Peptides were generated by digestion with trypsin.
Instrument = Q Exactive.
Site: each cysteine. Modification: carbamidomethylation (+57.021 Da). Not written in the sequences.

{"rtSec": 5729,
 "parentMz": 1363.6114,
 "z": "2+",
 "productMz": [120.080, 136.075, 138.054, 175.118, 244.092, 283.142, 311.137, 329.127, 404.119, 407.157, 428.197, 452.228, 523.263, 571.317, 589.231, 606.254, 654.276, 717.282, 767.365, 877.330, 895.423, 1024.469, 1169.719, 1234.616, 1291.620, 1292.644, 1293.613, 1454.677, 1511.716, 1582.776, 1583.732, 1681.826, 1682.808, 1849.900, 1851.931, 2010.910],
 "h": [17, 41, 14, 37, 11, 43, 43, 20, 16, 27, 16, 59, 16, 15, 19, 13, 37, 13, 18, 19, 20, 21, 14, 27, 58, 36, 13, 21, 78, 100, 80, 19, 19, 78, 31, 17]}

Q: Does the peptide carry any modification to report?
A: No modification to report.

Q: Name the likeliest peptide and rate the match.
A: YFYDQCPAVAGYGPIEQLSDYNR
Confidence in the match: 0.99

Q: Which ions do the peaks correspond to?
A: 120.080 immonium F; 136.075 immonium Y; 175.118 y1; 244.092 internal-DQ; 283.142 a2; 311.137 b2; 329.127 internal-CPA; 404.119 internal-DQC; 407.157 internal-YDQ; 428.197 internal-CPAV; 452.228 y3; 589.231 b4; 654.276 y5; 717.282 b5; 767.365 y6; 877.330 b6; 895.423 y7; 1024.469 y8; 1234.616 y10; 1291.620 y11; 1454.677 y12; 1511.716 y13; 1582.776 y14; 1681.826 y15; 1849.900 y17

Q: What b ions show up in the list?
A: b2, b4, b5 and b6.

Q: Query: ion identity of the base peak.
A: It is y14 at m/z 1582.776: the last 14 residues (AGYGPIEQLSDYNR), charge 1+.

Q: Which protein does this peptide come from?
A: Cytochrome b-c1 complex subunit 1, mitochondrial (Uqcrc1, Q68FY0), residues 448 to 470.

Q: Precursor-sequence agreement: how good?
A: The theoretical value, m/z 1363.6132, yields a relative error of -1.3 ppm.